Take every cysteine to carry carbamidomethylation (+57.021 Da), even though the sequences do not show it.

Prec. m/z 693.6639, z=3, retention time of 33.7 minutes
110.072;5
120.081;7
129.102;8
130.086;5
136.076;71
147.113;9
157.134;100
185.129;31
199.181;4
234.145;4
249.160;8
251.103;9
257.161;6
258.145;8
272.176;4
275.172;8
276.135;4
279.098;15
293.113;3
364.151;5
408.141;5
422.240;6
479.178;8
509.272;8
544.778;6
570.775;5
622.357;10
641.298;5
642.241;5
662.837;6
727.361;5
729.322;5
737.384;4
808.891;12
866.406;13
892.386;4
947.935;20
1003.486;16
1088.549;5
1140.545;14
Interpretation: ALYDYEAIHHEDLSFQK
Certainty: 0.99
Next best: n/a
Mods: none
Monoisotopic mass: 2077.9745 Da
Matched intensity: 90%
Protein: Tyrosine-protein kinase HCK (HCK, P08631)
Observed mass: 2077.970 Da
Peaks accounted for:
a2: 157.134
imm. Y: 136.076
b2: 185.129
y15++: 947.935
y8: 1003.486
internal YD: 279.098
y9: 1140.545
y14++: 866.406
y13++: 808.891
y5: 622.357
y1: 147.113
internal YD-CO: 251.103
y2-NH3: 258.145
y1-H2O: 129.102
y2: 275.172
internal DYEA: 479.178
y4: 509.272
imm. F: 120.081
y3: 422.240
y2-H2O: 257.161
y11++: 662.837
y9++: 570.775
internal YEA: 364.151
internal DYE: 408.141
imm. H: 110.072
b12++: 729.322
y12++: 727.361
y1-NH3: 130.086
y6: 737.384
internal FQ: 276.135
internal YE: 293.113

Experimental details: Origin (species): Homo sapiens. Sample details: clinical group: histologically normal; time: adult; material: monocytes; extract: basic reversed-phase peptide fractionation; method: basic reversed-phase fractionation, LTQ Orbitrap Velos; fraction: 02. Peptide fragmentation: HCD.